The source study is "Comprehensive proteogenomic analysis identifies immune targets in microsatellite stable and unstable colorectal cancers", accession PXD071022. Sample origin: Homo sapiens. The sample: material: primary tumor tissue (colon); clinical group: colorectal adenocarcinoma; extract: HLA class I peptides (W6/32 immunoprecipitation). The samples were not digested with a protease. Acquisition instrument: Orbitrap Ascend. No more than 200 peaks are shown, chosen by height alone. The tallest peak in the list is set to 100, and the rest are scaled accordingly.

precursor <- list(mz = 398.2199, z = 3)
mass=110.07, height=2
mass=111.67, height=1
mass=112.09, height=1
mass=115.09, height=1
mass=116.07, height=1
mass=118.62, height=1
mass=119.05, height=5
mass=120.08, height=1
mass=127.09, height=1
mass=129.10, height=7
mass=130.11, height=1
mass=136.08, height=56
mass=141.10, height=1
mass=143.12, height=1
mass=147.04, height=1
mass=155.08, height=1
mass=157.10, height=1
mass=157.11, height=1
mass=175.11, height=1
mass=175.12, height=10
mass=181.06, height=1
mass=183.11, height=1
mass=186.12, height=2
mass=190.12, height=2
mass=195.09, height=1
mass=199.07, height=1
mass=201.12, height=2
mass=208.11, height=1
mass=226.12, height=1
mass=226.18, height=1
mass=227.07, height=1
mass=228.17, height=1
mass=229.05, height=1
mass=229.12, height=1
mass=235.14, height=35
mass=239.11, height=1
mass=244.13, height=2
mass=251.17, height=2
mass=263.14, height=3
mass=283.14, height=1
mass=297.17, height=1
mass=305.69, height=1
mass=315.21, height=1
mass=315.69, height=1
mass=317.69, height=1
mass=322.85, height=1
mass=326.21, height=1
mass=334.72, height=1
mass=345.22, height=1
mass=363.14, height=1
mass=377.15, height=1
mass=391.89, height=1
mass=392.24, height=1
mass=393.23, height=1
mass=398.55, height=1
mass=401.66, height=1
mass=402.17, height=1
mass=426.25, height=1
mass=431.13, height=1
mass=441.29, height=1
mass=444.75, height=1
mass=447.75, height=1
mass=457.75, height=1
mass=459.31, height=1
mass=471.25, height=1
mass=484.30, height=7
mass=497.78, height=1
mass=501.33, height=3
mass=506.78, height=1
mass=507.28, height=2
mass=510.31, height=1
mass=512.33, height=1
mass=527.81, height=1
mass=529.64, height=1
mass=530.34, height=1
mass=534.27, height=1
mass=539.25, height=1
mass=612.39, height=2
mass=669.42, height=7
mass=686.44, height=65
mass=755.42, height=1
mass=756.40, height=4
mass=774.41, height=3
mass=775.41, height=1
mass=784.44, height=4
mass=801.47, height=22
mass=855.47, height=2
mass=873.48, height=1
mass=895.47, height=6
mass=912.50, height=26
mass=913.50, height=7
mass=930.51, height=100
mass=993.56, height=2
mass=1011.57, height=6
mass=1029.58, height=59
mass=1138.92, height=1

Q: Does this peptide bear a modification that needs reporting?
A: No, none.

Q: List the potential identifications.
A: YVEDGKGIRR
Assignment confidence: very strong

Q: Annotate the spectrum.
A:
112.09: immonium R-NH3
136.08: immonium Y
157.11: y1-H2O
175.12: y1
186.12: internal GK
201.12: internal VE-CO
229.12: internal VE
235.14: a2
251.17: y4++
263.14: b2
315.21: y5++
392.24: y7-H2O++
484.30: y4-NH3
501.33: y4
506.78: y9-NH3++
612.39: y5-NH3
669.42: y6-NH3
686.44: y6
784.44: y7-NH3
801.47: y7
912.50: y8-H2O
913.50: y8-H2O isotope
930.51: y8
1011.57: y9-H2O
1029.58: y9

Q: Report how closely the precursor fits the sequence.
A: The calculated m/z is 398.2193, so the error is +1.5 ppm.

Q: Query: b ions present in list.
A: b2.

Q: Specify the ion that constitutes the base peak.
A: m/z 930.51 represents y8, namely the last 8 residues (EDGKGIRR), charge 1+.

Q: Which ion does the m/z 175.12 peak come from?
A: The peak at m/z 175.12 is the ion y1, which here means the last residue (R), charge 1+.